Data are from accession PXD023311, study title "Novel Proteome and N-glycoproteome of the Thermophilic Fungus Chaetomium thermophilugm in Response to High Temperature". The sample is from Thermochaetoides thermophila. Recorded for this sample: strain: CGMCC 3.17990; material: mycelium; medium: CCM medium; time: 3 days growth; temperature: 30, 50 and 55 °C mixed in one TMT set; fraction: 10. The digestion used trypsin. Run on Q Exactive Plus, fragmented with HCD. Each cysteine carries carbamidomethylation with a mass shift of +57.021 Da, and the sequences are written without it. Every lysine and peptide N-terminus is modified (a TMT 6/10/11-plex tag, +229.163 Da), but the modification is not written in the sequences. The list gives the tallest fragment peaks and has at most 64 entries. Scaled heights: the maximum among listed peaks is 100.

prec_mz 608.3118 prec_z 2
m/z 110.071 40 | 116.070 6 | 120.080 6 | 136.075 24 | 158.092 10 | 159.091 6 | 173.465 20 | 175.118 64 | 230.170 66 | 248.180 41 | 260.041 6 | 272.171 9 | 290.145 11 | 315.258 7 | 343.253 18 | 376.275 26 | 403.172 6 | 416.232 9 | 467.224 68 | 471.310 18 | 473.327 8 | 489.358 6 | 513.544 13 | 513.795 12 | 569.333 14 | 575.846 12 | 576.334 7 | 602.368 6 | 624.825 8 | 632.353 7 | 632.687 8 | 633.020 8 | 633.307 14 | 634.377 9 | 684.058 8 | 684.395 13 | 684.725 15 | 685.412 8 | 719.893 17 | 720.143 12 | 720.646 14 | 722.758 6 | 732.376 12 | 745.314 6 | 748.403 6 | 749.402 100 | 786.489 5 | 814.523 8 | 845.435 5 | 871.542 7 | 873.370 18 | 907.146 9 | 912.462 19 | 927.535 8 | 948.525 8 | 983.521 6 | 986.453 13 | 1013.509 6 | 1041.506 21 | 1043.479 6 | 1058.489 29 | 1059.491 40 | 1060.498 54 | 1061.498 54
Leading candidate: LQYDYER, probability 0.99
PTMs: only the fixed ones
Calculated mass: 1214.6134 Da
Explained intensity: 41%
Backbone bonds with an ion: 6 of 6
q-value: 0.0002
Source protein: Uncharacterized protein (CTHT_0019870, G0S368)
Location: 428-434
Order taken from the database: none
Fragment assignments: b4 at 749.402, y3 at 467.224, intact tag at 230.170, y1 at 175.118, immonium Y at 136.075, b6 at 1041.506, b5 at 912.462, y6 at 873.370, b1 at 343.253, b2 at 471.310, b4-NH3 at 732.376, y1-NH3 at 158.092, b3 at 634.377, a1 at 315.258, a6 at 1013.509, y5 at 745.314